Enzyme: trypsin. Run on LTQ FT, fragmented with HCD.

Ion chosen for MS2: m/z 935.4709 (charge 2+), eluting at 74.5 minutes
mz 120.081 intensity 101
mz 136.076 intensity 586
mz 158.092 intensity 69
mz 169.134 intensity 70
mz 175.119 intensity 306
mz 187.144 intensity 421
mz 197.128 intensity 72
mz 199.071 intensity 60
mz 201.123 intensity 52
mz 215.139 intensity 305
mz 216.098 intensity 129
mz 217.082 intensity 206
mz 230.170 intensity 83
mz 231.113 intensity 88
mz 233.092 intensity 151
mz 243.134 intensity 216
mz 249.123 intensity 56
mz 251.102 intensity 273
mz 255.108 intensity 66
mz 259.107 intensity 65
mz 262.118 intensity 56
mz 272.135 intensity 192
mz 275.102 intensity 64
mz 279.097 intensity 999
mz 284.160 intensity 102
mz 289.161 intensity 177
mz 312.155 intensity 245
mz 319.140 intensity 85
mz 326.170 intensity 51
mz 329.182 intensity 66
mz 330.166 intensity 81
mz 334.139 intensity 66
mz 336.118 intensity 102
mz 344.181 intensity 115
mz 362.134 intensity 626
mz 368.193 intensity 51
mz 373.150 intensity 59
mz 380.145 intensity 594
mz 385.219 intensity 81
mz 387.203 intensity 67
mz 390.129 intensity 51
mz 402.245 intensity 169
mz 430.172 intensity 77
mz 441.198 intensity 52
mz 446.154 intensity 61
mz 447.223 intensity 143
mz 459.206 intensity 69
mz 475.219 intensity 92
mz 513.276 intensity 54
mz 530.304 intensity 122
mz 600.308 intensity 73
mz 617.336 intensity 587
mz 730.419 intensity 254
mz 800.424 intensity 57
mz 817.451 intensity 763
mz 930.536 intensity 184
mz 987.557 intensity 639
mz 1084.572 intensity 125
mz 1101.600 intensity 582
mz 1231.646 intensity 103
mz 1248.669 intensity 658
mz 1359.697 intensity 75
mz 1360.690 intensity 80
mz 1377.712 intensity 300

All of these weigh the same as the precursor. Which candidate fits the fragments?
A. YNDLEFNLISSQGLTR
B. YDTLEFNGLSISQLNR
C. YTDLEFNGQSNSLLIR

B
Matched b and y ions: 1 for A, 14 for B and 7 for C.

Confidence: almost certain, 99%
Assignments:
y1: 175.119
y2: 289.161
y3: 402.245
y4: 530.304
y5: 617.336
y6: 730.419
y7: 817.451
y8: 930.536
y9: 987.557
y10: 1101.600
y11: 1248.669
y12: 1377.712
b2: 279.097
b3: 380.145
y1-NH3: 158.092
y2-NH3: 272.135
y3-NH3: 385.219
y4-NH3: 513.276
y5-NH3: 600.308
y7-NH3: 800.424
y10-NH3: 1084.572
y11-NH3: 1231.646
y12-H2O: 1359.697
y12-NH3: 1360.690
b3-H2O: 362.134
b4-H2O: 475.219
a2: 251.102
internal-TL-CO: 187.144
internal-TL-H2O: 197.128
internal-DT-H2O: 199.071
internal-LS: 201.123
internal-TL: 215.139
internal-SQ: 216.098
internal-DT: 217.082
internal-LE: 243.134
internal-FN: 262.118
internal-DTL-H2O: 312.155
internal-FNG: 319.140
internal-TLE-H2O: 326.170
internal-ISQ: 329.182
internal-DTL: 330.166
internal-TLE: 344.181
internal-DTLE: 459.206
imm(F): 120.081
imm(Y): 136.076